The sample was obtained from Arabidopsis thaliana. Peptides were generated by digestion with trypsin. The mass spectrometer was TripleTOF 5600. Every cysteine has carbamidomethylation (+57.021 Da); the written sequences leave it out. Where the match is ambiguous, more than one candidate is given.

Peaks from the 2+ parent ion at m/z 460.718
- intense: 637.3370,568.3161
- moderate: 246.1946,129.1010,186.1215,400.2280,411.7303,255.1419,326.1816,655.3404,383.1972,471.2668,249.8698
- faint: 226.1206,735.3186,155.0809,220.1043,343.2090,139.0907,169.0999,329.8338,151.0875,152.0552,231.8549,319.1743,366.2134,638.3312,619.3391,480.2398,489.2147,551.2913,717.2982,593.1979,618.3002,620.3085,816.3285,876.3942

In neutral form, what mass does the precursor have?
With 1.00728 as the proton mass, (m/z − 1.00728) × 2 = 919.421 Da.

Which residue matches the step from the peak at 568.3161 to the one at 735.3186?
The separation is 167.0025, consistent with serine (S) with phosphorylation at residue mass 166.9984.

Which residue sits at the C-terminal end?
R, arginine.

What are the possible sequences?
#1 GKS[+79.9663]PAGPAR, near certain

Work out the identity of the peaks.
637.3370 [y7-H3PO4] | 568.3161 [y6] | 186.1215 [b2] | 400.2280 [y4] | 411.7303 [parent-H3PO4^2+] | 255.1419 [b3-H3PO4] | 326.1816 [y3-NH3] | 383.1972 [y4-NH3] | 471.2668 [y5] | 735.3186 [y7] | 155.0809 [internal GP] | 343.2090 [y3] | 169.0999 [b2-NH3] | 319.1743 [y7-H3PO4^2+] | 551.2913 [y6-NH3] | 717.2982 [y7-H2O]

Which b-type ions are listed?
b2.

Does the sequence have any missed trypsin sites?
1 missed, following K2.